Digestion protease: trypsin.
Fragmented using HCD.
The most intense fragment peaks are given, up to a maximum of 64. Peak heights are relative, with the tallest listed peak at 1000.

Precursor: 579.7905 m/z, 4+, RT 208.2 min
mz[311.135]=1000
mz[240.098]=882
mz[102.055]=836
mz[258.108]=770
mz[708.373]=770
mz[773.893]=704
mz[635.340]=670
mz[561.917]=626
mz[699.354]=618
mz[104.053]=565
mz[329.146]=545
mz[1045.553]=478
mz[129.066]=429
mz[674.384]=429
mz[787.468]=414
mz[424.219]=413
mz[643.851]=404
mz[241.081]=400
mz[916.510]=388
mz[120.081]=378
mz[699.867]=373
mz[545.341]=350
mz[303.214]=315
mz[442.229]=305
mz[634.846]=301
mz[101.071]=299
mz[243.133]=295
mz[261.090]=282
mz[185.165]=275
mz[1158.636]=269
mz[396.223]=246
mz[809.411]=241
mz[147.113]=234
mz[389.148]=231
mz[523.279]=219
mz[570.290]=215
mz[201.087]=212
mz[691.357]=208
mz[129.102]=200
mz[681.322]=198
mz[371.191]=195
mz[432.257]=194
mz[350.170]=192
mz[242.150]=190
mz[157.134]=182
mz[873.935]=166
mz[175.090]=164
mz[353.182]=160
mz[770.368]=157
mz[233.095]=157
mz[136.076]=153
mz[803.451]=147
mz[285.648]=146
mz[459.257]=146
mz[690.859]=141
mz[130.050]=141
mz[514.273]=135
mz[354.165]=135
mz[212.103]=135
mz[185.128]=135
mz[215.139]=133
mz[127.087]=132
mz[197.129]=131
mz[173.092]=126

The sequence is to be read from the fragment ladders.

Precursor record: m/z 579.7905 | charge 4+ | neutral mass 2315.133 Da.

Series: y; read from: C-terminus; start: water plus a proton (19.018):
y1 147.113: +128.095 = K
y2 303.214: +156.101 = R
y3 432.257: +129.043 = E
y4 545.341: +113.084 = L/I
y5 674.384: +129.043 = E
y6 787.468: +113.084 = L/I
y7 916.510: +129.042 = tentatively E
y8 1045.553: +129.043 = E
y9 1158.636: +113.083 = L/I
From the last y ion to the intact peptide (MH+): 1157.50 = a gap (residues unknown)

b series, N-terminal residue first, counted from a proton (1.007):
b2 258.108: +257.101 = a gap consistent with A + W, or C(+57.02) + P, or E + Q
b3 329.146: +71.038 = A
b4 442.229: +113.083 = L/I
b5 570.290: +128.061 = Q
b7 770.368: +200.078 = a gap consistent with A + E

b 770.368 plus y 1158.636 differs from the neutral mass plus two protons by 388.14 = a gap (residues unknown)

Sequence with mass gaps: (257.101 Da)ALQ(200.078 Da)(388.14 Da)LE(129.042 Da)LELERK. Any L could be I.

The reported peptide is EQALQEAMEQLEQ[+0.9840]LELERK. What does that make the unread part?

Gap 257.101 -> EQ (257.101)
Gap 200.078 -> EA (200.080)
Gap 388.14 -> MEQ (388.142)
Gap 129.042 -> Q[+0.9840] (129.043)
Total: 2315.131 Da calculated, 2315.133 Da from the precursor.

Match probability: 0.99
Ion assignments: {"311.135": "b3-H2O+", "240.098": "b2-H2O+", "102.055": "a1+", "258.108": "b2+", "708.373": "y11++", "773.893": "y12++", "635.340": "y10-NH3++", "104.053": "Imm-M", "329.146": "b3+", "1045.553": "y8+", "674.384": "y5+", "787.468": "y6+", "424.219": "b4-H2O+", "643.851": "y10++", "241.081": "b2-NH3+", "916.510": "y7+", "545.341": "y4+", "303.214": "y2+", "442.229": "b4+", "634.846": "y10-H2O++", "101.071": "Imm-Q", "243.133": "int. LE", "261.090": "int. ME", "1158.636": "y9+", "809.411": "y13++", "147.113": "y1+", "389.148": "int. MEQ", "523.279": "y8++", "570.290": "b5+", "201.087": "int. EA", "129.102": "y1-H2O+", "681.322": "b6-H2O+", "371.191": "int. LQE", "432.257": "y3+", "242.150": "int. LQ", "157.134": "int. AL-CO", "873.935": "y14++", "353.182": "int. LQE-H2O", "770.368": "b7+", "233.095": "int. ME-CO", "514.273": "y8-H2O++", "185.128": "int. AL", "215.139": "int. LE-CO", "173.092": "int. EA-CO"}